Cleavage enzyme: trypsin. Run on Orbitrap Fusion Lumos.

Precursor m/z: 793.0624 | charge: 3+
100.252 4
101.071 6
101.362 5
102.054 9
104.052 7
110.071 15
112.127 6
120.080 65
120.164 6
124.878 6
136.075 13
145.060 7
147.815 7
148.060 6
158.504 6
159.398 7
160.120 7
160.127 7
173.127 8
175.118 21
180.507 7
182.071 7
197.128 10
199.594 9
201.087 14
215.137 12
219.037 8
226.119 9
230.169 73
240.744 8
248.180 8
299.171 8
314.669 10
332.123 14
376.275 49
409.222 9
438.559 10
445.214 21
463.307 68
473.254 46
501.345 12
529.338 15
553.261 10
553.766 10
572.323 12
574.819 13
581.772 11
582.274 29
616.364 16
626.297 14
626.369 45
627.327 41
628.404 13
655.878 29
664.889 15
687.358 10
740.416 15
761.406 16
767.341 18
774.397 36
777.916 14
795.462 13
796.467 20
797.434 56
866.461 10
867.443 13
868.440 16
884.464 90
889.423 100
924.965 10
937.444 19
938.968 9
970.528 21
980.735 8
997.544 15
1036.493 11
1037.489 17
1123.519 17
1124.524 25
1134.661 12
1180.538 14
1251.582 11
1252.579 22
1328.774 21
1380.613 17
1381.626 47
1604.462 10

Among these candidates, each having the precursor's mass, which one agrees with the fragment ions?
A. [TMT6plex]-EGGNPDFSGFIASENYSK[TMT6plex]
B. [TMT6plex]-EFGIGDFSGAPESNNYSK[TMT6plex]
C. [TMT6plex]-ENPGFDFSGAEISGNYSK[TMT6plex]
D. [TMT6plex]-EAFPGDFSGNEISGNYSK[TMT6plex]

[TMT6plex]-ENPGFDFSGAEISGNYSK[TMT6plex], choice C.

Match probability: 99%
Identified fragments: y1 +K[TMT6plex] = 376.275; y2 +S = 463.307; y3 +Y = 626.369; y4 +N = 740.416; y5 +G = 797.434; y6 +S = 884.464; y7 +I = 997.544; b2 +[TMT6plex]-EN = 473.254; b4 +PG = 627.327; b5 +F = 774.397; b6 +D = 889.423; b7 +F = 1036.493; b8 +S = 1123.519; b9 +G = 1180.538; b10 +A = 1251.582; b11 +E = 1380.613; y6-H2O = 866.461; y6-NH3 = 867.443; internal SG = 145.060; internal AE = 201.087; E immonium = 102.054; F immonium = 120.080; Y immonium = 136.075; intact tag = 230.169